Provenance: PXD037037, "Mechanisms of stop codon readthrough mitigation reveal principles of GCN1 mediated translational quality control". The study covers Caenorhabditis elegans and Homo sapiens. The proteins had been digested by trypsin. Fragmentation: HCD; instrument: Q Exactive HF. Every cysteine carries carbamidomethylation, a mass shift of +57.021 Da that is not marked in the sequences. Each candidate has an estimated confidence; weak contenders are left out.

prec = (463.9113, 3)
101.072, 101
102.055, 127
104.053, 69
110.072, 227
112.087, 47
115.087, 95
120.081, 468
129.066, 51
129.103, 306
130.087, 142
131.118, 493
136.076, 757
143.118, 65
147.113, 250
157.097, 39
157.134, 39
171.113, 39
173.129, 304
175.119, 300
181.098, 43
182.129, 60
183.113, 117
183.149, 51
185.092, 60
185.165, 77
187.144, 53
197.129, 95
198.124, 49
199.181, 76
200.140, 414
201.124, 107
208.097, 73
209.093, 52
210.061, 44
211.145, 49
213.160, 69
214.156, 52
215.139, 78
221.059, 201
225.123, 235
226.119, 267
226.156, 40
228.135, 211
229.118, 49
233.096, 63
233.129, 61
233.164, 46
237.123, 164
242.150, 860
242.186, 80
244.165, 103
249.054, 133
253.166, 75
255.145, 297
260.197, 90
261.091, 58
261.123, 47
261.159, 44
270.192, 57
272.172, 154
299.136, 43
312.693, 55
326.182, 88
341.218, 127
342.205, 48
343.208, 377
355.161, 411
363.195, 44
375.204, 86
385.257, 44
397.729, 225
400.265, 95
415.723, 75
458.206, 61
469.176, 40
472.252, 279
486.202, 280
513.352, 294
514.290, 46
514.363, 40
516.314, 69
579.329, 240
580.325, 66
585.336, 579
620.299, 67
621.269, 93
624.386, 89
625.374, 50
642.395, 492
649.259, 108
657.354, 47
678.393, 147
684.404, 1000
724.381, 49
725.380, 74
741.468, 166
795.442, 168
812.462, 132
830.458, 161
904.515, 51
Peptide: PQEMYVEIRPK [near certain]
Modified residues: none
Chemical formula: C62H100N16O18S
Calculated mass: 1388.7122 Da
Intensity explained: 30%
Backbone bonds with an ion: 9 of 10
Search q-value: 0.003
Species: Caenorhabditis elegans
Neutral mass: 1388.712 Da
Order not shown by the fragments: P1-Q2
Ions assigned: y1 +K (147.113) | y2 +P (244.165) | y3 +R (400.265) | y4 +I (513.352) | y5 +E (642.395) | y6 +V (741.468) | y7 +Y (904.515) | b2 +PQ (226.119) | b3 +E (355.161) | b4 +M (486.202) | b5 +Y (649.259) | y1-H2O (129.103) | y1-NH3 (130.087) | y2-H2O (226.156) | y5-H2O (624.386) | y5-NH3 (625.374) | y5-H2O++ (312.693) | b2-NH3 (209.093) | b4-NH3 (469.176) | a2 (198.124) | a4 (458.206) | a5 (621.269) | VEI internal (342.205) | immonium Q (101.072) | immonium E (102.055) | immonium M (104.053) | immonium R-NH3 (112.087) | immonium Y (136.076)